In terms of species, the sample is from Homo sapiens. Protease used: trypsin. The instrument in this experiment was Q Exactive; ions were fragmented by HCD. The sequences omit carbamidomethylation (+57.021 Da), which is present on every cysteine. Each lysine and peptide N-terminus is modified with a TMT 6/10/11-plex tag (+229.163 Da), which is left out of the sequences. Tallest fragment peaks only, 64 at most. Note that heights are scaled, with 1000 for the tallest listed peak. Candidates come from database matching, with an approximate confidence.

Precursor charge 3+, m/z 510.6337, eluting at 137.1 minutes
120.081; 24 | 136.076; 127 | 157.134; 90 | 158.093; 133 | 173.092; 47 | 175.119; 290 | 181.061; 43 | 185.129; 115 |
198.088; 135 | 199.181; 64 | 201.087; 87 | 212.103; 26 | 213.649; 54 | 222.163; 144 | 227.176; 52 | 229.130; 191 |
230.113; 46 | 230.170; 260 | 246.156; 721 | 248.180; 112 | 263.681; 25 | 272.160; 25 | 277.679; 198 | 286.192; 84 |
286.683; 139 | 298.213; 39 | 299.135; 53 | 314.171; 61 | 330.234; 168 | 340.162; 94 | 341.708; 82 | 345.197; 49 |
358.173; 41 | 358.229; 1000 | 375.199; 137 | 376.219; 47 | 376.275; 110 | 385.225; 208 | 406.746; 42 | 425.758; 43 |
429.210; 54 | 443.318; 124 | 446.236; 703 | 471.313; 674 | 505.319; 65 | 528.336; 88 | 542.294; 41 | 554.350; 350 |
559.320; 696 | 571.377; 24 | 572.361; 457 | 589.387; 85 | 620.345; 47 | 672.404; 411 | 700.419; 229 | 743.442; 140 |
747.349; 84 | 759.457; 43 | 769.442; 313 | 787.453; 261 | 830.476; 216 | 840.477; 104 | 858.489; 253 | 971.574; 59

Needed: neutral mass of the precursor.
1528.879 Da; that is (m/z − 1.00728) times 3.

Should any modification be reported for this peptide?
No, none to report.

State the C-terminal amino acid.
R (arginine).

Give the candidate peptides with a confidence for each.
#1 QITQSALLAEAR, confident, 99%

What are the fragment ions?
358.23: b1; 246.16: y2; 446.24: y4; 559.32: y5; 471.31: b2; 572.36: b3; 672.40: y6; 554.35: b3-18; 769.44: b5-18; 175.12: y1; 787.45: b5; 230.17: whole tag; 858.49: b6; 700.42: b4; 830.48: y8; 229.13: y2-17; 330.23: a1; 743.44: y7; 375.20: y3; 158.09: y1-17; 443.32: a2; 185.13: internal AL; 840.48: b6-18; 157.13: internal AL-28; 201.09: internal AE; 199.18: internal LL-28; 314.17: internal LAE; 971.57: b7; 429.21: y4-17; 227.18: internal LL; 173.09: internal AE-28; 230.11: internal TQ; 759.46: a5; 358.17: y3-17; 542.29: y5-17; 298.21: internal ALL; 212.10: internal TQ-18; 272.16: internal SAL

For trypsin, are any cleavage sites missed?
The peptide contains none.

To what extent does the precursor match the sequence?
The error is +1.1 ppm, given a calculated m/z of 510.6331.